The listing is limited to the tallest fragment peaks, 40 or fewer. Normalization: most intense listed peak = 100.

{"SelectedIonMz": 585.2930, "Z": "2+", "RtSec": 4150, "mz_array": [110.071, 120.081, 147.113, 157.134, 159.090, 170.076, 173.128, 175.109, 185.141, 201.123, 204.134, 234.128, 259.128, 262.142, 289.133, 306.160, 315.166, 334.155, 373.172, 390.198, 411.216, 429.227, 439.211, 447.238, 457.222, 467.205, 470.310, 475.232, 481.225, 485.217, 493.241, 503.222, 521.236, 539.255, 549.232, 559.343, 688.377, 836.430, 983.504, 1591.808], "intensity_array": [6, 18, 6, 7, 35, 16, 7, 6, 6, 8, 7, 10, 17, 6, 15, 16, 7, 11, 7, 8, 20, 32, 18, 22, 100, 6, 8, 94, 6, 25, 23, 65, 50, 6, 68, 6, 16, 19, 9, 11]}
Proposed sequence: WFFWLQDK
Chance of being right: 0.99
Modifications: none
Molecular formula: C61H76N12O12
Calculated mass: 1168.5706 Da
Explained intensity: 17%
Observed mass: 1168.571 Da
Order not fixed by the main ion series: W4-L5
Matched peaks:
imm F: 120.08
y1: 147.11
imm W: 159.09
y2: 262.14
a2: 306.16
b2: 334.16
y3-NH3: 373.17
y3: 390.20
b3: 481.23
y6: 836.43
y7: 983.50

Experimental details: Proteins were cut into peptides with trypsin.